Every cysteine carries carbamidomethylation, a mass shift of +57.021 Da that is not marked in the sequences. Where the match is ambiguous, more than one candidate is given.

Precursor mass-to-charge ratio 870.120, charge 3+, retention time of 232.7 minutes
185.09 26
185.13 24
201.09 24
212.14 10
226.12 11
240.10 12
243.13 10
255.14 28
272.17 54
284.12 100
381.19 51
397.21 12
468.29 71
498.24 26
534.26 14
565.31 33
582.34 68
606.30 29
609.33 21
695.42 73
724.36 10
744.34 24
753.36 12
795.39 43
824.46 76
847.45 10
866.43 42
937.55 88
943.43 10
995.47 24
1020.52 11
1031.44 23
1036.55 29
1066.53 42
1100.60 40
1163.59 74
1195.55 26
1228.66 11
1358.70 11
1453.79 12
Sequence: ALPPWPQFNQAEQYLEINPVPR with an M+1 precursor - good
PTMs: none
Chemical formula: C122H179N31O33
Theoretical neutral mass: 2606.3282 Da
Bond coverage: 11 of 21
Taxon: Homo sapiens
Observed mass: 2607.338 Da (M+1 peak)
Order not fixed by the main ion series: A1-L2, P4-W5, P6-E12, P19-V20, P21-R22
Ion assignments: 185.13 b2, 201.09 int. AE, 226.12 int. PQ, 243.13 int. LE, 255.14 y2-NH3, 272.17 y2, 381.19 int. PPW, 468.29 y4, 534.26 int. EQYL, 565.31 b5, 582.34 y5, 606.30 int. PPWPQ, 695.42 y6, 824.46 y7, 937.55 y8, 1100.60 y9, 1163.59 y19^2, 1228.66 y10

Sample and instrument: The sample originates from Homo sapiens. Sample details: material: colon mucosa biopsy; clinical group: rheumatoid arthritis, gastrointestinal healthy; method: label-free LC-MS/MS, Q Exactive Plus, positive DDA. The digest was prepared with trypsin. The spectra were recorded with HCD fragmentation.